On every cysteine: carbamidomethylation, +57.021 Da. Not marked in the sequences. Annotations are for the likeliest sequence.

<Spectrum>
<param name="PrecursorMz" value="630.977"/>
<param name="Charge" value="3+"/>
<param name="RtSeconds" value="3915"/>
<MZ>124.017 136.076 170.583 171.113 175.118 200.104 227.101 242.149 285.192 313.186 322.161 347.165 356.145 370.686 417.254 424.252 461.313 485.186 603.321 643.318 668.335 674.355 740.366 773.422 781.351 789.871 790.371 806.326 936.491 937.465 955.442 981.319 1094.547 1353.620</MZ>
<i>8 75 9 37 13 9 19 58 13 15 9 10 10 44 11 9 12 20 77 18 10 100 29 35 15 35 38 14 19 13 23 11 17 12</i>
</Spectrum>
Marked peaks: [(175.12, "y1 +R"), (417.25, "y2 +K[GG]"), (603.32, "y4 +GE"), (674.36, "y5 +A"), (773.42, "y6 +V"), (936.49, "y7 +Y"), (1094.55, "y9 +SA"), (789.87, "y13^2"), (171.11, "b2 +LG"), (242.15, "b3 +A"), (313.19, "b4 +A"), (668.34, "b7 +PEE"), (955.44, "b10 +ESA"), (781.35, "y13-NH3^2"), (285.19, "a4"), (200.10, "int. GAA"), (227.10, "int. PE"), (356.15, "int. PEE"), (485.19, "int. PEEE"), (136.08, "Imm-Y"), (790.37, "y13^2 isotope")]
ID: LGAAPEEESAYVAGEK[GG]R
Certainty: secure
Not ruled out: none in contention
Modifications: a diglycine remnant of ubiquitin on K16 | Calculated monoisotopic mass: 1889.9119 Da | Cleavages seen: 11 of 16 | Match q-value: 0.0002 | Organism: Homo sapiens | Residues the ladder does not order: L1-G2, P5-E7, S9-A10, G14-E15

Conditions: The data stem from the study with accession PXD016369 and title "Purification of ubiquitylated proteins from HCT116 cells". The sample is from Homo sapiens. The sample: strain: HCT116; material: cells; health: colon carcinoma; treatment: untreated; dose: 0 M; time: 0 min; extract: di-Gly peptide enrichment of TUBE-captured ubiquitylated proteins. Protein cleavage by trypsin. Instrument of acquisition: Q Exactive.